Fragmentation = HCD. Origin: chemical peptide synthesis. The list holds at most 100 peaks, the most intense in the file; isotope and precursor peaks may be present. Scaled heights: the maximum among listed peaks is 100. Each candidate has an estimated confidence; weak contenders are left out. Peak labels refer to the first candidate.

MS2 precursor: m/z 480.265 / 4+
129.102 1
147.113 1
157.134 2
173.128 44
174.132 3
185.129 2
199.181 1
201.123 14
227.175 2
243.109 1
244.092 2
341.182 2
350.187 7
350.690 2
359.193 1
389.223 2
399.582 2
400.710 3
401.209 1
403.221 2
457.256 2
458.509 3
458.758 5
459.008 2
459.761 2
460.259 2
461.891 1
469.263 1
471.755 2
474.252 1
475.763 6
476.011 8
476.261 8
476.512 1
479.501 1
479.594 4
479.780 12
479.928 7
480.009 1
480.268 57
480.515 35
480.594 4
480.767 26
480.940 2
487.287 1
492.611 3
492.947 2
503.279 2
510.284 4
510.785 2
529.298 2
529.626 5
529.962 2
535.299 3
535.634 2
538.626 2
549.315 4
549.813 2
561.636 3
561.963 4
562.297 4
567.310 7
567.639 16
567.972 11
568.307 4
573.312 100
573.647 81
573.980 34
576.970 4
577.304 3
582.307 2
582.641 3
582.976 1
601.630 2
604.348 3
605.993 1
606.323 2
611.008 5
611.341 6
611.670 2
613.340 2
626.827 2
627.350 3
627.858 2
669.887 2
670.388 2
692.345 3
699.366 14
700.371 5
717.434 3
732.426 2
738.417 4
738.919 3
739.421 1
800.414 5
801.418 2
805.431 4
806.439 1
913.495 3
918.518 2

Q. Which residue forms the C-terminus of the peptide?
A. That is lysine (K).

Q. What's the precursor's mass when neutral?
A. 1917.031 Da. Working: subtract the proton mass 1.00728 from the m/z, then multiply by 4.

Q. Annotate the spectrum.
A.
- y1, 147.11
- y3, 359.19
- y4, 487.29
- y6, 699.37
- y6 2+, 350.19
- y7, 800.41
- y7 2+, 400.71
- y8, 913.50
- y8 2+, 457.26
- y10 2+, 549.32
- y11 2+, 613.34
- y12 2+, 669.89
- y13 2+, 738.42
- y13 3+, 492.61
- y14 3+, 535.30
- y15 3+, 573.31
- y16 3+, 611.01
- y16 4+, 458.51
- b2, 201.12
- b9 2+, 503.28
- y1-H2O, 129.10
- y3-H2O, 341.18
- a2, 173.13
- p-H2O 4+, 475.76
- p-NH3 4+, 476.01
- p 4+, 480.27
- AL-CO internal, 157.13
- AL internal, 185.13
- LL-CO internal, 199.18
- LL internal, 227.18
- NQ internal, 243.11
- a2 iso1, 174.13
- y6 2+ iso1, 350.69
- y7 2+ iso1, 401.21
- y16 4+ iso1, 458.76
- y16 4+ iso2, 459.01
- p-NH3 4+ iso1, 476.26
- p-NH3 4+ iso2, 476.51
- p 4+ iso1, 480.52
- p 4+ iso2, 480.77
- y13 3+ iso1, 492.95
- y14 3+ iso1, 535.63
- y10 2+ iso1, 549.81
- y15 3+ iso1, 573.65
- y15 3+ iso2, 573.98
- y16 3+ iso1, 611.34
- y16 3+ iso2, 611.67
- y12 2+ iso1, 670.39
- y6 iso1, 700.37
- y13 2+ iso1, 738.92
- y13 2+ iso2, 739.42
- y7 iso1, 801.42

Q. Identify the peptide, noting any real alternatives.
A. SLNQHLQALLTPDKPDK
Match probability: 99%
Runners-up: none in contention